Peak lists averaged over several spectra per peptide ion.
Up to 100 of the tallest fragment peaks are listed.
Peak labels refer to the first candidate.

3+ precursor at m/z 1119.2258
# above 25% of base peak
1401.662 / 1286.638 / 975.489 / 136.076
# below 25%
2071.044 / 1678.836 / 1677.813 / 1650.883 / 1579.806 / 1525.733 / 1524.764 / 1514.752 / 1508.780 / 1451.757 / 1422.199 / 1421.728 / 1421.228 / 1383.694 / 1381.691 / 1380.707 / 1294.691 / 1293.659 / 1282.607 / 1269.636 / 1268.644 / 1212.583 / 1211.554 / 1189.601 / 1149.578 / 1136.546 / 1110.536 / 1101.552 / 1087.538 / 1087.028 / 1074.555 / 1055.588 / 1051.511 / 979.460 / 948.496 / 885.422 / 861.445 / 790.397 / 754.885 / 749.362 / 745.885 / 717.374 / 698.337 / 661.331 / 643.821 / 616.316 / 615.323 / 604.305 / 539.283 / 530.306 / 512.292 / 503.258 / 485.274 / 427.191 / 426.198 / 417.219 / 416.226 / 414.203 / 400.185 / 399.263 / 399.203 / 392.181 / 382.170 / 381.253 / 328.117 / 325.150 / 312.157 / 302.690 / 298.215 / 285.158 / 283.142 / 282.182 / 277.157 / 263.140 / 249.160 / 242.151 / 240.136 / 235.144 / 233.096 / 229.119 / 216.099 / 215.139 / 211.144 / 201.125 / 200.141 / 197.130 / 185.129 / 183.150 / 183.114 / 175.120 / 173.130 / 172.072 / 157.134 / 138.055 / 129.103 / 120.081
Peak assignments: 175.120 = y1 +R, 416.226 = y4 +PSG, 503.258 = y5 +S, 604.305 = y6 +T, 661.331 = y7 +G, 861.445 = y9 +IS, 975.489 = y10 +N, 1074.555 = y11 +V, 1189.601 = y12 +D, 1286.638 = y13 +P, 643.821 = y13²⁺, 1401.662 = y14 +D, 1514.752 = y15 +I, 1677.813 = y16 +Y, 185.129 = b2 +AL, 298.215 = b3 +I, 399.263 = b4 +T, 530.306 = b5 +M, 948.496 = b8 +FDR, 1293.659 = b11 +PTF, 1380.707 = b12 +S, 1451.757 = b13 +A, 1508.780 = b14 +G, 754.885 = b14²⁺, 1579.806 = b15 +A, 790.397 = b15²⁺, 1678.836 = b16 +V, 399.203 = y4-NH3, 1268.644 = y13-H2O, 749.362 = y15-NH3²⁺, 381.253 = b4-H2O, 512.292 = b5-H2O, 717.374 = b13-H2O²⁺, 745.885 = b14-H2O²⁺, 157.134 = a2, 1650.883 = a16, 173.130 = int. IS-CO, 183.114 = int. IS-H2O, 197.130 = int. IT-H2O, 201.125 = int. IS, 215.139 = int. IT, 216.099 = int. SAG, 229.119 = int. ID, 233.096 = int. TM, 235.144 = int. VY-CO, 249.160 = int. YI-CO, 263.140 = int. VY, 277.157 = int. YI, 312.157 = int. PDV, 328.117 = int. DPD, 392.181 = int. YID, 426.198 = int. PDVN, 539.283 = int. PDVNI, 120.081 = F immonium, 136.076 = Y immonium, 1269.636 = y13-H2O+i, 1381.691 = b12+i
Proposed sequence: ALITMFDRPTFSAGAVYIDPDVNISGTSPSGR - 99%
Mods: none
Elemental formula: C148H231N39O48S
Intensity explained: 73%
Backbone bonds with an ion: 23 of 31
Source protein: Long-chain fatty acid transport protein (fadL, P10384)
Position in protein: 60-91
Organism: Escherichia coli
Stretches of unproven order: A1-L2, F6-R8, P9-F11, I24-S25, P29-G31

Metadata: The sample was prepared from Escherichia coli. MS/MS fragmentation: HCD.